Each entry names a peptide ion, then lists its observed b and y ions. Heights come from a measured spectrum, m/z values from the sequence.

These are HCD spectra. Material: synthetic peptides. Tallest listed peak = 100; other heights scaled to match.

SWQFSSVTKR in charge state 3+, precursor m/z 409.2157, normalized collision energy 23
175.1190 4 y1
274.1186 41 b2
295.6847 2 y5 2+
339.2007 9 y6 2+
402.1772 4 b3
404.2616 9 y3
412.7349 43 y7 2+
476.7642 100 y8 2+
503.3300 4 y4
569.8038 11 y9 2+
590.3621 6 y5
677.3940 14 y6
824.4625 2 y7

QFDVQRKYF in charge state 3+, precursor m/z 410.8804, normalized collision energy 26
166.0863 12 y1
307.1765 3 y4 2+
329.1496 7 y2
371.2057 21 y5 2+
420.7400 42 y6 2+
457.2445 1 y3
478.2534 100 y7 2+
533.2775 21 b8 2+
551.7877 21 y8 2+
613.3456 3 y4
741.4042 5 y5

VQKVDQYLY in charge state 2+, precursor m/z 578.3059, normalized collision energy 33
182.0812 100 y1
228.1343 48 b2
285.6659 3 b5 2+
295.1652 48 y2
349.6952 3 b6 2+
356.2292 13 b3
431.2269 11 b7 2+
455.2976 21 b4
570.3246 21 b5
698.3832 52 b6
861.4465 81 b7
928.4775 29 y7
974.5306 11 b8
1056.5360 5 y8

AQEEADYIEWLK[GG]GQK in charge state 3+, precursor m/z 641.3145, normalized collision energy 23
147.1128 6 y1
200.1030 49 b2
275.1714 1 y2
329.1456 8 b3
332.1928 16 y3
344.2110 1 y5 2+
437.2507 7 y6 2+
458.1881 2 b4
501.7720 4 y7 2+
529.2253 1 b5
558.3140 3 y8 2+
574.3307 15 y4
639.8457 3 y9 2+
644.2522 3 b6
687.4148 11 y5
697.3591 4 y10 2+
732.8777 11 y11 2+
795.8754 2 b12 2+
797.3990 18 y12 2+
807.3156 8 b7
861.9203 100 y13 2+
873.4941 15 y6
920.3996 4 b8
925.9496 1 y14 2+
1002.5367 16 y7
1049.4421 5 b9
1115.6207 4 y8
1235.5215 1 b10
1278.6841 1 y9
1393.7111 1 y10

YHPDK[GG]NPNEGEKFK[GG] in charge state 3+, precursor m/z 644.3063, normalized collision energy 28
261.1557 5 y1
301.1295 77 b2
408.2242 6 y2
435.1987 3 b6 2+
483.7250 2 b7 2+
513.2092 1 b4
531.7643 22 y8 2+
536.3191 5 y3
540.7465 3 b8 2+
605.2678 5 b9 2+
665.3617 4 y4
698.2998 1 b11 2+
709.8548 4 y10 2+
722.3832 24 y5
755.3471 2 b5
767.3682 1 y11 2+
815.8947 100 y12 2+
835.8815 2 b13 2+
851.4258 13 y6
869.3900 13 b6
965.4687 4 y7
1062.5215 10 y8
1176.5643 2 y9

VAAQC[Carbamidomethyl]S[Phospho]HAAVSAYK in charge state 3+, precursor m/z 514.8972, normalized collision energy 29
147.1128 31 y1
171.1128 73 b2
242.1499 5 b3
310.1761 34 y2
381.2133 14 y3
468.2453 37 y4
488.6890 4 b9 2+
530.2391 3 b5
567.3137 12 y5
587.2416 11 y10 2+
686.7894 100 y12 2+
709.3879 19 y7
722.3080 95 y13 2+
846.4468 9 y8
905.3336 8 b8
976.3707 8 b9
1013.4452 5 y9

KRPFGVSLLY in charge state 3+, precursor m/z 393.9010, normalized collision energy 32
182.0812 100 y1
285.2033 7 b2
295.1652 8 y2
343.2108 6 b6 2+
386.7269 14 b7 2+
443.2689 9 b8 2+
529.3245 5 b4
586.3460 10 b5
685.4144 14 b6
772.4464 34 b7
885.5305 36 b8

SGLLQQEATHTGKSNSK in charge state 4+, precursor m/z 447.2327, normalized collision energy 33
145.0608 20 b2
147.1128 25 y1
234.1448 17 y2
258.1448 100 b3
310.6718 3 y6 2+
320.5017 2 y9 3+
344.1807 2 y10 3+
348.1878 6 y3
361.1956 12 y7 2+
371.2289 24 b4
387.1949 3 y11 3+
429.7250 34 y8 2+
435.2198 23 y4
472.5673 2 y13 3+
480.2489 29 y9 2+
499.2875 7 b5
515.7675 65 y10 2+
580.2888 50 y11 2+
620.3362 36 y6
644.3180 24 y12 2+
708.3473 12 y13 2+
721.3839 47 y7
756.3887 2 b7
764.8893 5 y14 2+
858.4428 14 y8
959.4905 5 y9
1030.5276 6 y10
1159.5702 2 y11

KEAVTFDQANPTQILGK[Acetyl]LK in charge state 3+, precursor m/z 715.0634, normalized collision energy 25
147.1128 8 y1
258.1448 3 b2
260.1969 9 y2
329.1819 3 b3
396.2003 8 b7 2+
421.2789 3 y7 2+
428.2504 17 b4
460.2296 8 b8 2+
487.3239 41 y4
495.7482 10 b9 2+
520.3292 100 y9 2+
529.2980 11 b5
552.7697 13 b10 2+
577.3506 17 y10 2+
600.4079 45 y5
601.2960 4 b11 2+
651.8199 3 b12 2+
676.3665 14 b6
713.4920 34 y6
715.8492 15 b13 2+
772.3912 12 b14 2+
791.3934 10 b7
828.9332 4 b15 2+
841.5505 40 y7
919.4520 18 b8
942.5983 12 y8
990.4891 26 b9
1039.6510 75 y9
1104.5320 57 b10
1153.6940 8 y10

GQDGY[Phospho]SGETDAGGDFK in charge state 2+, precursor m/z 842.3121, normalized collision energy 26
147.1128 8 y1
186.0873 32 b2
294.1812 32 y2
301.1143 22 b3
358.1357 3 b4
409.2082 4 y3
466.2296 9 y4
523.2511 38 y5
594.2882 32 y6
601.1654 26 b5
688.1974 9 b6
692.2587 5 y13 2+
709.3151 22 y7
745.2189 3 b7
749.7722 39 y14 2+
810.3629 45 y8
874.2615 10 b8
939.4054 11 y9
996.4269 47 y10
1083.4589 100 y11
1090.3361 10 b10
1161.3732 4 b11
1326.4885 13 y12
1383.5100 28 y13
1390.4431 5 b14
1498.5370 43 y14